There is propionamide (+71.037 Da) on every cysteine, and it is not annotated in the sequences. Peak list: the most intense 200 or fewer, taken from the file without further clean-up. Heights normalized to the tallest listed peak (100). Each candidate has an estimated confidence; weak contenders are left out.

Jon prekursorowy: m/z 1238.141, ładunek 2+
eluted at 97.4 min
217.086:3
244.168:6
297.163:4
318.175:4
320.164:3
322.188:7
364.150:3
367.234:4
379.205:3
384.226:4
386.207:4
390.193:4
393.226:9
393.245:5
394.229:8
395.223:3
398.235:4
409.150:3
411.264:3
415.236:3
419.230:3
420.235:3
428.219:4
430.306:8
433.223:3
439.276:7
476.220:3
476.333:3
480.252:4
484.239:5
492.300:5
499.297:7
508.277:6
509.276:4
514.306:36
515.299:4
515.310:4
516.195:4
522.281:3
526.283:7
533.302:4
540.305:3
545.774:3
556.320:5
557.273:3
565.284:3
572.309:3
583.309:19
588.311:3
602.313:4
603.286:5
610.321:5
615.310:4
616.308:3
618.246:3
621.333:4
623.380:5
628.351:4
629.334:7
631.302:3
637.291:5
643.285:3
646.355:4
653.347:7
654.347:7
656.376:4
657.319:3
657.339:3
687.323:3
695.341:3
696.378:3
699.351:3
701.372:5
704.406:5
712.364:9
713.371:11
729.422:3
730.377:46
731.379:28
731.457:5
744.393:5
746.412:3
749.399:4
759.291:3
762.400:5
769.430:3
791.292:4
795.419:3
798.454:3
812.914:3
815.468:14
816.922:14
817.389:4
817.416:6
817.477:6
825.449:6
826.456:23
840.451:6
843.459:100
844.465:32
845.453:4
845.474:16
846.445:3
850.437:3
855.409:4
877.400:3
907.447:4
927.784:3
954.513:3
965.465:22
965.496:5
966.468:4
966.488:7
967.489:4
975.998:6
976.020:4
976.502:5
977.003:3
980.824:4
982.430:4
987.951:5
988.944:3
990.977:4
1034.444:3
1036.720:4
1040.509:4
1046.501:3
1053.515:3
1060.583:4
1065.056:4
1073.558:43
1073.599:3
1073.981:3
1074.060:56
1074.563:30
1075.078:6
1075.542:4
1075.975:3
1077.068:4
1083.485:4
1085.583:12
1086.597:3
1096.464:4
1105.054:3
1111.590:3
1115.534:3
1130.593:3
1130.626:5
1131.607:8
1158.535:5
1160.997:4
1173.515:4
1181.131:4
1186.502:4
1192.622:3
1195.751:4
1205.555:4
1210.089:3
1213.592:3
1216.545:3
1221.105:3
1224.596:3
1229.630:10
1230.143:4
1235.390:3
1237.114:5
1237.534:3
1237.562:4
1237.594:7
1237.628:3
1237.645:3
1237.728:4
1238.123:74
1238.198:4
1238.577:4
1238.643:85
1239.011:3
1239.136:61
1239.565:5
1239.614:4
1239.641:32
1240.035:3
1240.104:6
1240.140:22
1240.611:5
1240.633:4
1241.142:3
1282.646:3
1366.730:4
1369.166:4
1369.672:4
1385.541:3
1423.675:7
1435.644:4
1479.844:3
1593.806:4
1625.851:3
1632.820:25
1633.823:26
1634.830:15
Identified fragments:
322.19,y2 +FR
393.23,y3 +A
492.30,y4 +V
621.33,y5 +E
749.40,y6 +Q
850.44,y7 +T
965.47,y8 +D
1632.82,y14
816.92,y14^2
1073.56,y19^2
217.09,b2 +DT
526.28,b5 +LPV
583.31,b6 +G
730.38,b7 +F
843.46,b8 +I
1625.85,b15
966.49,y17-18^2
1065.06,y19-17^2
508.28,b5-18
712.36,b7-18
825.45,b8-18
815.47,a8
1229.63,parent-17^2
367.23,int(LPVG)
415.24,int(GFIP)
514.31,int(PVGFI)
509.28,b5-18 iso1
515.31,int(PVGFI) iso1
731.38,b7 iso1
844.47,b8 iso1
845.47,b8 iso2
966.47,y8 iso1
1074.06,y19^2 iso1
1074.56,y19^2 iso2
1633.82,y14 iso1
1634.83,y14 iso2
First choice: DTLPVGFIPIQETVDTQEVAFR (99%)
Mods: none | Cleavages seen: 13 of 21 | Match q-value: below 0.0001 | Source protein: Multivesicular body subunit 12B (MVB12B, Q9H7P6)

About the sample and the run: The biological material was derived from Homo sapiens. Sample conditions: material: cerebral cortex; clinical group: Alzheimer disease; extract: sarkosyl-insoluble fraction. Protein cleavage by trypsin. The instrument in this experiment was timsTOF Pro.